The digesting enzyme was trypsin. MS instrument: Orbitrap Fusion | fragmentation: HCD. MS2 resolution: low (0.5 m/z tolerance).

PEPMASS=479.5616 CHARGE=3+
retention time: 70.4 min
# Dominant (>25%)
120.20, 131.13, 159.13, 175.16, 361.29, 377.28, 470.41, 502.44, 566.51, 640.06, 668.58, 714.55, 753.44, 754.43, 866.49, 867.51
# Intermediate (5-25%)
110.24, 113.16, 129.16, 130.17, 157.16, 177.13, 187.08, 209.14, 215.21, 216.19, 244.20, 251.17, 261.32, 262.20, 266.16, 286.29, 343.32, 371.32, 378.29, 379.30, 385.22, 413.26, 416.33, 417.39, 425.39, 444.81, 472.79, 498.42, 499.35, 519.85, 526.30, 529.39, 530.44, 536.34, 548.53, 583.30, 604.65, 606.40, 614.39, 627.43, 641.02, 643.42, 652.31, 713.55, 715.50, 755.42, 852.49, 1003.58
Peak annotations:
175.16: y1 +R
377.28: y2 +W[+15.9949]
606.40: y4 +ND
753.44: y5 +F
866.49: y6 +L
1003.58: y7 +H
502.44: y7++
566.51: y9++ +GA
640.06: y10++ +F
668.58: y11++ +G
159.13: b2 +TG
286.29: b6++
157.16: y1-H2O
131.13: a2
416.33: b8++ or b5-H2O
110.24: imm(H)
120.20: imm(F)
378.29: y2 isotope
754.43: y5 isotope
867.51: y6 isotope
Proposed sequence: TGFGAHLFNDW[+15.9949]R (prob. 70%)
Observed mass: 1435.663 Da